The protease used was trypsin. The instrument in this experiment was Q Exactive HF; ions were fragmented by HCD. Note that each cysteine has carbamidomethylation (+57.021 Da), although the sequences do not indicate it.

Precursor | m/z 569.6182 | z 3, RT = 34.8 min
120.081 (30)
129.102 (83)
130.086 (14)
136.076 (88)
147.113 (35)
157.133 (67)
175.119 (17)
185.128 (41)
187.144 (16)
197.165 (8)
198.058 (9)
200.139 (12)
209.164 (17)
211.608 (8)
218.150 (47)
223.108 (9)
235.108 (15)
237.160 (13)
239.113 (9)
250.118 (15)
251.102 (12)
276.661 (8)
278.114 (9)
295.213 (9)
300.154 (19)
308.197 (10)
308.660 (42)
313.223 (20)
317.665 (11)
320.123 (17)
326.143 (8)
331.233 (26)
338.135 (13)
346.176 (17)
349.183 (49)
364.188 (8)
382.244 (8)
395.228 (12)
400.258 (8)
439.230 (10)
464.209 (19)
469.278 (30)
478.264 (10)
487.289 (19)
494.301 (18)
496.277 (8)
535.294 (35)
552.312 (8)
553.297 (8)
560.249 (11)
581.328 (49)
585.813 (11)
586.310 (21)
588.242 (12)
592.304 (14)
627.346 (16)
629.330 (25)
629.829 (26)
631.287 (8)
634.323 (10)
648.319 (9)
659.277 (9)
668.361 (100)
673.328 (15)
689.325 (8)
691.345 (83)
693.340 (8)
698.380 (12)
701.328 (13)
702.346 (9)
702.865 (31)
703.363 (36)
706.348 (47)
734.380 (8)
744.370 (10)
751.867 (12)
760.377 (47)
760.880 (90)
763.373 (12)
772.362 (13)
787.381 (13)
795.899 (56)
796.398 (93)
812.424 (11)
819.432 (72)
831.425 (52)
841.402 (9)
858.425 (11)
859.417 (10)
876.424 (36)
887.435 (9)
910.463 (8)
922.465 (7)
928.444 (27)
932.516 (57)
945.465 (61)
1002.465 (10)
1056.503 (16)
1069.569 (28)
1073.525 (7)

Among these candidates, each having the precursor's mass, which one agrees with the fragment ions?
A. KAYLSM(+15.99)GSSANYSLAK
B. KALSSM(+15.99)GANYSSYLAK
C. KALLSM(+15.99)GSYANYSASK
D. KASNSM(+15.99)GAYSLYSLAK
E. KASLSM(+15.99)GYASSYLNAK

KALSSM(+15.99)GANYSSYLAK, choice B. Matching the b and y ions to the spectrum gives 5 for A, 18 for B, 3 for C, 5 for D and 10 for E.

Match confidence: secure, 99%
Labelled peaks: 129.102 = y1-H2O, 130.086 = y1-NH3, 136.076 = Imm-Y, 147.113 = y1, 200.139 = b2, 218.150 = y2, 295.213 = b3-H2O, 308.660 = b6-H2O++, 313.223 = b3, 317.665 = b6++, 320.123 = int. YSS-H2O, 331.233 = y3, 338.135 = int. YSS, 346.176 = b7++, 364.188 = int. SYL, 382.244 = b4-H2O, 400.258 = b4, 469.278 = b5-H2O, 487.289 = b5, 494.301 = y4, 581.328 = y5, 627.346 = b7-CH4SO, 634.323 = b6, 668.361 = y6, 673.328 = b7-H2O, 691.345 = b7, 698.380 = b8-CH4SO, 744.370 = b8-H2O, 772.362 = b15-NH3++, 812.424 = b9-CH4SO, 831.425 = y7, 876.424 = b9, 928.444 = y8-NH3, 945.465 = y8, 1056.503 = y10-NH3, 1073.525 = y10
Another precursor seems to contribute: IADFSTHLINKDSSR/3 at m/z 568.63, with 175.119 = y1, 185.128 = b2, 300.154 = b3, 349.183 = y3, 464.209 = y4, 592.304 = y5, 706.348 = y6, 819.432 = y7, 932.516 = y8, 1069.569 = y9